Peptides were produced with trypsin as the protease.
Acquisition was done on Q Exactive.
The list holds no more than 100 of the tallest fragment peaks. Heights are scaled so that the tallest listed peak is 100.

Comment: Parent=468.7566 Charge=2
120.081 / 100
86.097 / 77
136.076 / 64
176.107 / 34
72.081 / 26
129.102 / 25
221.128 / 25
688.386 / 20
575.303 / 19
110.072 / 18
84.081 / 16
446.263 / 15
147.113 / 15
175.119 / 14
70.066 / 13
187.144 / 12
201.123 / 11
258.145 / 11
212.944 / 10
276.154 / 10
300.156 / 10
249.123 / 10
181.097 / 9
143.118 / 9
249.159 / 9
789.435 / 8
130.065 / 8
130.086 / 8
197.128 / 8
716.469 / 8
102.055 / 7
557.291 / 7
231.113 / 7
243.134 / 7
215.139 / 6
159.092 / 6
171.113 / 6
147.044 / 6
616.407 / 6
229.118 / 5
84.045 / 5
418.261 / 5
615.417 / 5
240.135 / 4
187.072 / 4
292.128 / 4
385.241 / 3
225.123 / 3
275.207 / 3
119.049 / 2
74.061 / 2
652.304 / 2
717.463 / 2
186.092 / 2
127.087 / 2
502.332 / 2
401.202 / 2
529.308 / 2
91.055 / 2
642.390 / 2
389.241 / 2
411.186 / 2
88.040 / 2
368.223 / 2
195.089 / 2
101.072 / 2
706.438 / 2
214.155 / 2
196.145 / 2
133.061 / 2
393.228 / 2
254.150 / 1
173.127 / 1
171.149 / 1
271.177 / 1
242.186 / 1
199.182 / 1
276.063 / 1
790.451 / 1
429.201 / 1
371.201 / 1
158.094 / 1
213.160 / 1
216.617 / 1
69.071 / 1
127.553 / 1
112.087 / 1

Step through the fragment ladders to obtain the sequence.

The 2+ precursor ion, m/z 468.7566, has neutral mass 935.499 Da.

y ladder from the C-terminus, baseline water + proton = 19.018:
y1 147.113: +128.095 = K
y2 276.154: +129.041 = E
y3 389.241: +113.087 = L/I
y4 446.263: +57.022 = G
y5 575.303: +129.040 = E
y6 688.386: +113.083 = L/I
y7 789.435: +101.049 = T
Intact peptide (MH+) less the final y ion: 147.07 = F

The peptide in the match is FTIEGLEK, at 935.496 Da by calculation. These steps cannot tell L from I.

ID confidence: near certain
What each peak is: 74.061 imm T; 84.045 imm E-H2O; 84.081 imm K-NH3; 86.097 imm L/I; 102.055 imm E; 120.081 imm F; 129.102 y1-H2O; 130.086 y1-NH3; 143.118 int GL-CO; 147.113 y1; 171.113 int GL; 187.072 int EG; 187.144 int TI-CO; 197.128 int TI-H2O; 215.139 int TI; 221.128 a2; 225.123 int IE-H2O; 231.113 b2-H2O; 243.134 int IE; 249.123 b2; 258.145 y2-H2O; 276.154 y2; 300.156 int IEG; 389.241 y3; 401.202 int TIEG; 446.263 y4; 557.291 y5-H2O; 575.303 y5; 688.386 y6; 789.435 y7